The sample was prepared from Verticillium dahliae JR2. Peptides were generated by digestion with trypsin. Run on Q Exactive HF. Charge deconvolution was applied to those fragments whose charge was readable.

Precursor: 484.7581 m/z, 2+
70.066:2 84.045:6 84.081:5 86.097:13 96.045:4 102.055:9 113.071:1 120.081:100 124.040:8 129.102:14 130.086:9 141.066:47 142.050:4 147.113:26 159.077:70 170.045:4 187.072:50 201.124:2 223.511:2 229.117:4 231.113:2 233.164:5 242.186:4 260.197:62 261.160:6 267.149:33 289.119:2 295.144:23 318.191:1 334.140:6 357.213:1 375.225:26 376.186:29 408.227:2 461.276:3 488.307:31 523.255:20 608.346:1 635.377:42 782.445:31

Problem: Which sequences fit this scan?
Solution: {"GEFFIDIK": "99%"}

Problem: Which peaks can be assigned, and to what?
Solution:
84.045  immonium E-H2O
84.081  immonium K-NH3
86.097  immonium L/I
102.055  immonium E
120.081  immonium F
129.102  y1-H2O
130.086  y1-NH3
147.113  y1
159.077  a2
187.072  b2
201.124  int(ID-CO)
229.117  int(ID)
233.164  int(FI-CO)
242.186  y2-H2O
260.197  y2
261.160  int(FI)
267.149  int(FF-CO)
295.144  int(FF)
318.191  y5^2
334.140  b3
357.213  y3-H2O
375.225  y3
376.186  int(FID)
408.227  int(FFI)
488.307  y4
523.255  int(FFID)
635.377  y5
782.445  y6

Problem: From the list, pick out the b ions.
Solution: b2 and b3.